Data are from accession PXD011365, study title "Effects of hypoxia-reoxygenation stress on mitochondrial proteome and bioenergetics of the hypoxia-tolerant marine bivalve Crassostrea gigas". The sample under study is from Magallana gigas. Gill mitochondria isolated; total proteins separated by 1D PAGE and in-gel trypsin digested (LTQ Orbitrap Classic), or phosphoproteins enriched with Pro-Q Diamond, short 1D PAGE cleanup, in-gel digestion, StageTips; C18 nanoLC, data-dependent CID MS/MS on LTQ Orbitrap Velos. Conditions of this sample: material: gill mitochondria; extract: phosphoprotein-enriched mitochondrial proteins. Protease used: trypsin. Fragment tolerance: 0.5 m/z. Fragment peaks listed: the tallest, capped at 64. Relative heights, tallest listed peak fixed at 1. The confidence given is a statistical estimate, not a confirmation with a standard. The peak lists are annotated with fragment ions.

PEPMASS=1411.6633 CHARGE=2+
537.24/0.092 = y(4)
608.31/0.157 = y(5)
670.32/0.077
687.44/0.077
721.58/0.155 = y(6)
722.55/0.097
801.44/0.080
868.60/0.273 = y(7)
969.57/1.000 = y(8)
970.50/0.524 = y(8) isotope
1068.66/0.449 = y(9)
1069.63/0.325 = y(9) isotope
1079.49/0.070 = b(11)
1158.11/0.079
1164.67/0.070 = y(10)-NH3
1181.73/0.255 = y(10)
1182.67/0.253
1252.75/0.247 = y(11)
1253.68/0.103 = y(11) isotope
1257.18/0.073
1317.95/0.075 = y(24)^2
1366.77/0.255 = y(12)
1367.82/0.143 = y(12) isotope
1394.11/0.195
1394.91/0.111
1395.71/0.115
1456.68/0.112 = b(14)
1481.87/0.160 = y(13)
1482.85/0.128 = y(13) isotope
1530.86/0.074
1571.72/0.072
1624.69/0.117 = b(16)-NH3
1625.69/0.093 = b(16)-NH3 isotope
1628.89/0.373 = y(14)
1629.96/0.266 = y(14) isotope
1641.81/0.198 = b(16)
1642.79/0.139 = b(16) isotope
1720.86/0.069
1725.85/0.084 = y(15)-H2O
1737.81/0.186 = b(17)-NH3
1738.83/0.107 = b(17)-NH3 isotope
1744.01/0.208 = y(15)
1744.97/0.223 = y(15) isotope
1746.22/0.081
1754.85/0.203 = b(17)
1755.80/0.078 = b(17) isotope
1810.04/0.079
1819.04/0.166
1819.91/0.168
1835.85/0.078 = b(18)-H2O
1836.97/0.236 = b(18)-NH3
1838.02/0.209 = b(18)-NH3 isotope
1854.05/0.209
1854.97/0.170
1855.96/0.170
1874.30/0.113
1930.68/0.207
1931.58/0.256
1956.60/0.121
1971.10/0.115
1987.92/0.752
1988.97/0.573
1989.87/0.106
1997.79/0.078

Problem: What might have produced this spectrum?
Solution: STNGDTFLGGEDFDNALVTFLANEFK (high)